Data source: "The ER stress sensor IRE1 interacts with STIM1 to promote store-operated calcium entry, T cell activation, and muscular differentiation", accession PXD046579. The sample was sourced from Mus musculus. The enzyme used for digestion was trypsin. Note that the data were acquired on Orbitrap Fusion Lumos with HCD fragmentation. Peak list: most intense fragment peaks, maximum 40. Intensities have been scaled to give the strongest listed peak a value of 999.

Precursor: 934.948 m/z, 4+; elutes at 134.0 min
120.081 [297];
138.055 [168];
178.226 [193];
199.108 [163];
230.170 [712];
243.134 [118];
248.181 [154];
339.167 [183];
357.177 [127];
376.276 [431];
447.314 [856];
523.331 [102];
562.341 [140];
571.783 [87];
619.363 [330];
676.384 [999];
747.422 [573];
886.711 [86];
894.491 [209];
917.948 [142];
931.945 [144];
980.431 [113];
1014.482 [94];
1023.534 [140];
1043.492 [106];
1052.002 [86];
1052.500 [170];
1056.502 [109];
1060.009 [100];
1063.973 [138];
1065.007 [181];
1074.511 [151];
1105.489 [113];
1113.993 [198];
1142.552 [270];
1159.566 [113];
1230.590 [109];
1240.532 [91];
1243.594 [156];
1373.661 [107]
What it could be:
1. [TMT6plex]-HRSNS[Phospho]FSDEREFSAPSTPTGTLEFAGGDAK[TMT6plex]: 0.35
2. [TMT6plex]-HRSNSFS[Phospho]DEREFSAPSTPTGTLEFAGGDAK[TMT6plex]: 0.25
3. [TMT6plex]-HRS[Phospho]NSFSDEREFSAPSTPTGTLEFAGGDAK[TMT6plex]: 0.25
Protein: AHNAK nucleoprotein (Ahnak, E9Q616)
Species: Mus musculus
Measured neutral mass: 3735.763 Da
Identified fragments under the best match:
120.081 [297] = F immonium;
138.055 [168] = n/a;
178.226 [193] = n/a;
199.108 [163] = internal TP;
230.170 [712] = whole tag;
243.134 [118] = internal LE;
248.181 [154] = n/a;
339.167 [183] = n/a;
357.177 [127] = internal APST;
376.276 [431] = y1;
447.314 [856] = y2;
523.331 [102] = b2;
562.341 [140] = y3;
571.783 [87] = b8-H3PO4++;
619.363 [330] = y4;
676.384 [999] = y5;
747.422 [573] = y6;
886.711 [86] = n/a;
894.491 [209] = y7;
917.948 [142] = n/a;
931.945 [144] = n/a;
980.431 [113] = b14++;
1014.482 [94] = n/a;
1023.534 [140] = y8;
1043.492 [106] = n/a;
1052.002 [86] = n/a;
1052.500 [170] = n/a;
1056.502 [109] = n/a;
1060.009 [100] = n/a;
1063.973 [138] = b16-NH3++;
1065.007 [181] = n/a;
1074.511 [151] = n/a;
1105.489 [113] = n/a;
1113.993 [198] = b17-H2O++;
1142.552 [270] = b8-H3PO4;
1159.566 [113] = n/a;
1230.590 [109] = n/a;
1240.532 [91] = b8;
1243.594 [156] = n/a;
1373.661 [107] = n/a